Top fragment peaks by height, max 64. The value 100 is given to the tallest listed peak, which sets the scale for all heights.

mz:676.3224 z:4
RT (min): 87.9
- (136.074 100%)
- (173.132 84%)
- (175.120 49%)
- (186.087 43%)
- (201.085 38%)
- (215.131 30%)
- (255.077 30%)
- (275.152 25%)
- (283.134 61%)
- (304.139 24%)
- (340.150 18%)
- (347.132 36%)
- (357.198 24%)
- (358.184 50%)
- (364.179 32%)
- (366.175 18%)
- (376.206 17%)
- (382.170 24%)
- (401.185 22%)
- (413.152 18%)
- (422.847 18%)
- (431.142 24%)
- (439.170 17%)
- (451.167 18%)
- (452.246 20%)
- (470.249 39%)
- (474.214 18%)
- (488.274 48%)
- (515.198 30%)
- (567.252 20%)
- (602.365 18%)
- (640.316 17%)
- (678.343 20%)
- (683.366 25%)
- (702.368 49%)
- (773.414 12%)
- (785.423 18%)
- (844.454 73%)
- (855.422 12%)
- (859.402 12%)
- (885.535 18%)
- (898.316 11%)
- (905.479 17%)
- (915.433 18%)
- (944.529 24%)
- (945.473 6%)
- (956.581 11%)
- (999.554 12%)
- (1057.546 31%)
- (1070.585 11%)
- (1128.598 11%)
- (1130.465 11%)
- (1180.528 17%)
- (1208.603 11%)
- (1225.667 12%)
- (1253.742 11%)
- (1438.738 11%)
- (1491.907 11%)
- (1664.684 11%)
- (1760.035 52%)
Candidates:
- ANYSMVFDSYAEVPANVAADVIAER | probable, 90%
PTMs: none
Chemical formula: C119H180N30O40S
Error: -3.3 ppm
Intensity explained: 28%
Bonds covered: 10 of 24
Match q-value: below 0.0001
Fragment assignments: 136.07 Imm-Y; 175.12 y1; 186.09 b2; 488.27 y4; 702.37 y6; 773.41 y7; 844.45 y8; 945.47 y18++; 1057.55 y10; 1128.60 y11; 1208.60 y12-NH3; 1225.67 y12

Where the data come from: The sample material stems from Corynebacterium glutamicum ATCC 13032. The sample: strain: ATCC 13032; genotype: wild type; material: cells; medium: glucose minimal medium; time: late exponential phase; treatment: regular iron; dose: 36 µM iron. The digestion used trypsin. Note that the instrument was TripleTOF 6600.